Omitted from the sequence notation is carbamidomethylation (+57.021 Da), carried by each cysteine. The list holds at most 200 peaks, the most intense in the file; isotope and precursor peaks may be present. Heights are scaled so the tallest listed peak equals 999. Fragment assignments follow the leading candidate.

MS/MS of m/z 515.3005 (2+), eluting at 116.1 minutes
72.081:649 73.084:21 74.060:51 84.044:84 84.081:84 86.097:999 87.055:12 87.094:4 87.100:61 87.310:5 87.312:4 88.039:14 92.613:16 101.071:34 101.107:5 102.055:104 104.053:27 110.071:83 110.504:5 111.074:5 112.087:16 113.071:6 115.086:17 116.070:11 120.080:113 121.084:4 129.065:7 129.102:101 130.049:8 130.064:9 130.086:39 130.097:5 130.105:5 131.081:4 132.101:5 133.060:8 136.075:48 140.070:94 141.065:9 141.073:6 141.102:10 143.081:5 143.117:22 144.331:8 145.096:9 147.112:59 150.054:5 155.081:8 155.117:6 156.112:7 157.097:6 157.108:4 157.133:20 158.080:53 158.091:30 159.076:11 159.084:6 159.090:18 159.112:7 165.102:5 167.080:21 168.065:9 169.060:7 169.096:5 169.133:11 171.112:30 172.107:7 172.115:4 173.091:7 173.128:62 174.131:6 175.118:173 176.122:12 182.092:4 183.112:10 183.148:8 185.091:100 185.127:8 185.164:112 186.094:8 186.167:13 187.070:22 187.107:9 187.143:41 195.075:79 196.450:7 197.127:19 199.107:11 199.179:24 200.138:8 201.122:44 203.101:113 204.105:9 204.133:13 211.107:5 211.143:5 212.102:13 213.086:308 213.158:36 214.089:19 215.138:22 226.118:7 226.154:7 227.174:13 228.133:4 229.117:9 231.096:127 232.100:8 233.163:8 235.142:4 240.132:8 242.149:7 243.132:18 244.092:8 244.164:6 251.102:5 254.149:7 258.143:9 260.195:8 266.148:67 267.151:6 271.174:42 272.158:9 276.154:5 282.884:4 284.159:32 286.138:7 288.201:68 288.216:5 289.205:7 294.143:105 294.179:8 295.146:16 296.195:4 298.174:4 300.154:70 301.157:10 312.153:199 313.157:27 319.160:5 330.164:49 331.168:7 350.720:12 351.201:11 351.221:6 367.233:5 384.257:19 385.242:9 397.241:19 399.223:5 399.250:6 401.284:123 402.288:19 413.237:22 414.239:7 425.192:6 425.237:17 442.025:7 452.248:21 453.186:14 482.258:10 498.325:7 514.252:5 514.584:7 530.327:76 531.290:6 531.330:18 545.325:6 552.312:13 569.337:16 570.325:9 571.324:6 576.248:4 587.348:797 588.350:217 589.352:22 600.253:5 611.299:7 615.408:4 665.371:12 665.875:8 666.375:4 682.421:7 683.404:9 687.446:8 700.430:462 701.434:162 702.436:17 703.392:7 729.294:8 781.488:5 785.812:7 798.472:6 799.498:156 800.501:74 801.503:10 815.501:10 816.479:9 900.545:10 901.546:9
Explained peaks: 72.081 immonium V; 73.084 immonium V isotope; 74.060 immonium T; 84.044 immonium E-H2O; 86.097 immonium L/I; 87.100 immonium L/I isotope; 102.055 a1; 112.087 immonium R-NH3; 143.117 int(LG-CO); 157.108 y1-H2O; 158.091 y1-NH3; 159.076 int(GE-CO); 169.060 int(GE-H2O); 171.112 int(LG); 172.115 int(LG) isotope; 173.128 int(TV-CO); 174.131 int(TV-CO) isotope; 175.118 y1; 176.122 y1 isotope; 183.112 int(TV-H2O); 185.164 int(VL-CO); 186.167 int(VL-CO) isotope; 187.070 int(GE); 199.179 int(LL-CO); 201.122 int(TV); 203.101 a2; 204.105 a2 isotope; 213.086 b2-H2O; 213.158 int(VL); 214.089 b2-H2O isotope; 215.138 int(EL-CO); 227.174 int(LL); 231.096 b2; 232.100 b2 isotope; 243.132 int(EL); 271.174 y2-NH3; 288.201 y2; 289.205 y2 isotope; 294.179 y5++; 300.154 int(LGE); 301.157 int(LGE) isotope; 312.153 b3-H2O; 313.157 b3-H2O isotope; 330.164 b3; 331.168 b3 isotope; 350.720 y6++; 351.221 y6++ isotope; 384.257 y3-NH3; 399.223 int(VLGE); 401.284 y3; 402.288 y3 isotope; 413.237 int(LGEL); 414.239 int(LGEL) isotope; 425.237 b4-H2O; 482.258 b5-H2O; 530.327 y4; 531.330 y4 isotope; 569.337 y5-H2O; 570.325 y5-NH3; 571.324 y5-NH3 isotope; 587.348 y5; 588.350 y5 isotope; 589.352 y5 2nd isotope; 611.299 b6-H2O; 682.421 y6-H2O; 683.404 y6-NH3; 700.430 y6; 701.434 y6 isotope; 702.436 y6 2nd isotope; 781.488 y7-H2O; 799.498 y7; 800.501 y7 isotope; 801.503 y7 2nd isotope; 900.545 y8; 901.546 y8 isotope
Candidate peptides:
- ETVLGELLR (0.99)
Share of listed intensity explained: 75%
Cleavages seen: 8 of 8
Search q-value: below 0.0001
Species: Sparus aurata
Precursor neutral mass: 1028.586 Da

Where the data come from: The sample originates from Sparus aurata. Conditions of this sample: material: skin mucus; treatment: hypoxia. Protease for the digest: trypsin. MS instrument: Q Exactive.